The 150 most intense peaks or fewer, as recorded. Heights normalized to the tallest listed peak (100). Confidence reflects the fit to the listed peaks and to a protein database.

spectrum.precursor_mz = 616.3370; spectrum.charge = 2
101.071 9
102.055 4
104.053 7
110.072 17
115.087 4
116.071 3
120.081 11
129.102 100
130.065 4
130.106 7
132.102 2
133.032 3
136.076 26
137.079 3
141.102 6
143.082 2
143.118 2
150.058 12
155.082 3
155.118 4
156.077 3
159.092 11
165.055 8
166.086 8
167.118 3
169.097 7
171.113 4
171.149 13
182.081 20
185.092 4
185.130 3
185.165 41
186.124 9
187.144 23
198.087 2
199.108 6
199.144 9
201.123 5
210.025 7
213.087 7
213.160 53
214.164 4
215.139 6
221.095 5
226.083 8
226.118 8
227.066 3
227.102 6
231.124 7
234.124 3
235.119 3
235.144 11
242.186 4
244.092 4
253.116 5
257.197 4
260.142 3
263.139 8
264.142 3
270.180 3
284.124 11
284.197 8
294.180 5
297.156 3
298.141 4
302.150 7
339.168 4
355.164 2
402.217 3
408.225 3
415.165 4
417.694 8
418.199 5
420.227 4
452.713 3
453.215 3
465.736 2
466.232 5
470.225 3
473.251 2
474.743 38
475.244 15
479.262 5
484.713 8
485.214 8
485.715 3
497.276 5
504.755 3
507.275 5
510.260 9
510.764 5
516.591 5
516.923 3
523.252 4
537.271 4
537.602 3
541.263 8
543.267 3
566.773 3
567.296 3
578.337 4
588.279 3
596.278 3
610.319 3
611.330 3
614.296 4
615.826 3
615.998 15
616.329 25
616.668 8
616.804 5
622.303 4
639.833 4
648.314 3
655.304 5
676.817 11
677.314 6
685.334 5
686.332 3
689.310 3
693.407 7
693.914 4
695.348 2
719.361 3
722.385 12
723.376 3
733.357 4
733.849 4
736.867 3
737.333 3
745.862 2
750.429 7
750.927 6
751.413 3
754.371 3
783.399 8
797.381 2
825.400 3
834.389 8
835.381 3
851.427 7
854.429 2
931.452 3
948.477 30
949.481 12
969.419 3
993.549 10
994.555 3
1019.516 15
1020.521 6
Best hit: VLAPEGSVANKF
How sure: very strong
Modifications: none
Matched intensity: 30%
Protein match: Ras GTPase-activating protein-binding protein 1 (G3BP1, Q13283)
Residues: 113-124
Organism: Homo sapiens
Order not fixed by the main ion series: V1-L2, G6-V8
Peak annotations:
ion	m/z
immonium E	102.055
immonium F	120.081
y1+	166.086
a2+	185.165
b2+	213.160
b2+ isotope	214.164
int. PEG	284.124
b3+	284.197
y2+	294.180
int. APE	298.141
int. APEG	355.164
y3+	408.225
y9-H2O++	465.736
y9-NH3++	466.232
int. PEGSV	470.225
y9++	474.743
y9++ isotope	475.244
y4+	479.262
y10++	510.260
y10++ isotope	510.764
int. PEGSVA	541.263
y7+	722.385
y8+	851.427
y9-NH3+	931.452
y9+	948.477
y9+ isotope	949.481
y10+	1019.516
y10+ isotope	1020.521

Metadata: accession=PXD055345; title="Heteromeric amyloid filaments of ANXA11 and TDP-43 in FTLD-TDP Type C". This one is from Homo sapiens. Sample details: material: prefrontal cortex, sarkosyl-insoluble filament extract; clinical group: FTLD-TDP type C; extract: sarkosyl-insoluble, chymotrypsin digest; fraction: 3. Enzymatic digestion was performed using chymotrypsin. Tandem mass spectra were obtained on Q Exactive Plus by means of HCD fragmentation.